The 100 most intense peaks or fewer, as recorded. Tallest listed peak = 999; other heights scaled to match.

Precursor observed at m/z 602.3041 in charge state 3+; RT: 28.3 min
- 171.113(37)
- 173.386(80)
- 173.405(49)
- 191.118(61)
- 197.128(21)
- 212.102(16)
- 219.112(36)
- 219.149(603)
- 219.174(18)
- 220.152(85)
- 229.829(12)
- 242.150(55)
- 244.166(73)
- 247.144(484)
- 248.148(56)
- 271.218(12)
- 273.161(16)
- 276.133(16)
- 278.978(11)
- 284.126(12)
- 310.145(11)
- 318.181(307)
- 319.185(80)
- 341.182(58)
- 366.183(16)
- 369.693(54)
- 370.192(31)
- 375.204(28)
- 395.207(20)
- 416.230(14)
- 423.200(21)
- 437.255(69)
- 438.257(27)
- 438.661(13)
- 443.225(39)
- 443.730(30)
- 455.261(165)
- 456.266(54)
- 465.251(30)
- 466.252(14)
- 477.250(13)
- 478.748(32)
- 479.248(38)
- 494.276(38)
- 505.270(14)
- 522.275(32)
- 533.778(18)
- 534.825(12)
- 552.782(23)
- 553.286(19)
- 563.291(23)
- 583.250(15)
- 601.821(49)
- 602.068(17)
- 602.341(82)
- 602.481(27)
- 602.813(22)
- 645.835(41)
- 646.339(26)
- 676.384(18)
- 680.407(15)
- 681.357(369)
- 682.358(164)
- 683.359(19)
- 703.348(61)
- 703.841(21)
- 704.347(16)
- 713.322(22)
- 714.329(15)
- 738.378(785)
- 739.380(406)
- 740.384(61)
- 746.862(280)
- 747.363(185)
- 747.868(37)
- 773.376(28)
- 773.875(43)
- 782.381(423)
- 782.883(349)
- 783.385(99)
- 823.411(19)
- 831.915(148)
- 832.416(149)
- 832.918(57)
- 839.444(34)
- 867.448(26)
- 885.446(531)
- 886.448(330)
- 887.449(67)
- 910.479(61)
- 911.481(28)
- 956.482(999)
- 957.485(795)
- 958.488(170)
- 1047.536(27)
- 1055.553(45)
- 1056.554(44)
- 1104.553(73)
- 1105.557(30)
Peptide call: AAVASDSVGHAYLFSGPR (0.99)
Modifications: none; Calculated mass: 1803.8904 Da; Matched intensity: 23%; Backbone bonds with an ion: 12 of 17; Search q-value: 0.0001; Organism: Ferrimicrobium acidiphilum; Measured neutral mass: 1803.890 Da; Stretches of unproven order: S7-V8, S15-R18
Fragment matches:
b(3)	242.15
y(4)	416.23
y(10)++	552.78
y(10)++ isotope	553.29
y(5)	563.29
y(12)++	645.84
y(12)++ isotope	646.34
y(6)	676.38
y(13)++	703.35
y(14)++	746.86
y(14)++ isotope	747.36
y(14)++ 2nd isotope	747.87
y(15)-H2O++	773.38
y(15)-NH3++	773.88
y(15)++	782.38
y(15)++ isotope	782.88
y(15)++ 2nd isotope	783.39
y(16)-NH3++	823.41
y(16)++	831.92
y(16)++ isotope	832.42
y(16)++ 2nd isotope	832.92
y(7)	839.44
y(8)	910.48
y(8) isotope	911.48
y(9)	1047.54
y(10)	1104.55
y(10) isotope	1105.56

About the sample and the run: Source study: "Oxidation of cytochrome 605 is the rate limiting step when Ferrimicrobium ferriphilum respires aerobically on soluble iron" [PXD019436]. Origin (species): Ferrimicrobium acidiphilum DSM 19497. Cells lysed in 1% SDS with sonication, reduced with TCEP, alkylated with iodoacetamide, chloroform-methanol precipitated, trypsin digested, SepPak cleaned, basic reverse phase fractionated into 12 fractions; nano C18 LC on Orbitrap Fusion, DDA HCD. Sample details: run type: fraction series; strain: DSM 19497; material: cells; fraction: basic reverse phase fraction 11. Protease for the digest: trypsin. Mass spectrometer: Orbitrap Fusion. Fragmentation method: HCD.